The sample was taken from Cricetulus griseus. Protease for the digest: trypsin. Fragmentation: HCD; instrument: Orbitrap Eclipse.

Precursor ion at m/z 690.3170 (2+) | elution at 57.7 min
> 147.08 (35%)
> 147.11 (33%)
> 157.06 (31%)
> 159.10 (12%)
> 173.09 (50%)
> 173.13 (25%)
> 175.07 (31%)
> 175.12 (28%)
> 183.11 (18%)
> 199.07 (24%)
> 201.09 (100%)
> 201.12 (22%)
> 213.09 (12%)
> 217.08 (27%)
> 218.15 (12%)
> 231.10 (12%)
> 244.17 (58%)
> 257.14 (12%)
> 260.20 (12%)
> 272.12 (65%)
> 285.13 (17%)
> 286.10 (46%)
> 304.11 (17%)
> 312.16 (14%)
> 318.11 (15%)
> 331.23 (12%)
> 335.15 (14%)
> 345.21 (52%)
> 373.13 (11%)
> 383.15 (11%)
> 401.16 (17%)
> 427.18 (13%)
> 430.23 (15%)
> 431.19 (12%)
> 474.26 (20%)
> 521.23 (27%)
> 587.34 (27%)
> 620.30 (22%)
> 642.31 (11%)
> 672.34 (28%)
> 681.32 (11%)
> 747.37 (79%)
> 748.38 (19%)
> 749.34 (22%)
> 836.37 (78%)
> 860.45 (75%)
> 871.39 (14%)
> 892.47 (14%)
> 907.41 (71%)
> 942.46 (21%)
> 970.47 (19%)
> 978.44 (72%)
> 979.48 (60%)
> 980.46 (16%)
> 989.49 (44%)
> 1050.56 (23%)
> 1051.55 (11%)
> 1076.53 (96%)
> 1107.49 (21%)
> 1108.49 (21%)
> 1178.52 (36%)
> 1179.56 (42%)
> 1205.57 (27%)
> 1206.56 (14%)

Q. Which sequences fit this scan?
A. SSESELC(cam)IETPK, probability 0.99

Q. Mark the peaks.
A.
- 1076.53: y9
- 747.37: y6
- 860.45: y7
- 244.17: y2
- 345.21: y3
- 286.10: b3-18
- 989.49: y8
- 147.08: a2
- 147.11: y1
- 175.07: b2
- 157.06: b2-18
- 587.34: y5
- 1205.57: y10
- 474.26: y4
- 304.11: b3
- 373.13: b4-18
- 681.32: p-18^2
Further peaks fit a co-eluting peptide: AEAEAASEVWC(cam)R [z=2] - y1 175.12, b2 201.09, b3 272.12, y2 335.15, b4 401.16, y3 521.23, y4 620.30, y6 836.37, y7 907.41, y8 978.44, y9 1107.49, y10 1178.52